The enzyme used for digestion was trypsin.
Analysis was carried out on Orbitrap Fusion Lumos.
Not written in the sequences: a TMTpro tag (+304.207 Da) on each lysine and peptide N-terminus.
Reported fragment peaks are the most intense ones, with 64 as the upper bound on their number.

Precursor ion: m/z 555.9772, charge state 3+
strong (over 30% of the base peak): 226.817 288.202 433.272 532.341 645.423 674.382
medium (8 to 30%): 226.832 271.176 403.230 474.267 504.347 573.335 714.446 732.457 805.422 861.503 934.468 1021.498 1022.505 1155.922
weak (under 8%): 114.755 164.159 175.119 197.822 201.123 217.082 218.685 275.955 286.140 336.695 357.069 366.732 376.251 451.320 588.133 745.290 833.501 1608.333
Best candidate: QVLSEMTVADIR
Confidence: 0.99
Also possible: n/a
Calculated mass: 1664.9092 Da; Share of listed intensity explained: 78%; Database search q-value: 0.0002; Measured neutral mass: 1664.910 Da; Residues whose order the peaks leave open: none
Fragment ions: {"y1": 175.119, "int. LS": 201.123, "int. SE": 217.082, "y2-NH3": 271.176, "int. VAD": 286.140, "y2": 288.202, "y3": 403.230, "b1": 433.272, "y4": 474.267, "a2": 504.347, "b2": 532.341, "y5": 573.335, "b3": 645.423, "y6": 674.382, "b4-H2O": 714.446, "b4": 732.457, "y7": 805.422, "a5": 833.501, "b5": 861.503, "y8": 934.468, "y9": 1021.498, "y9 13C": 1022.505}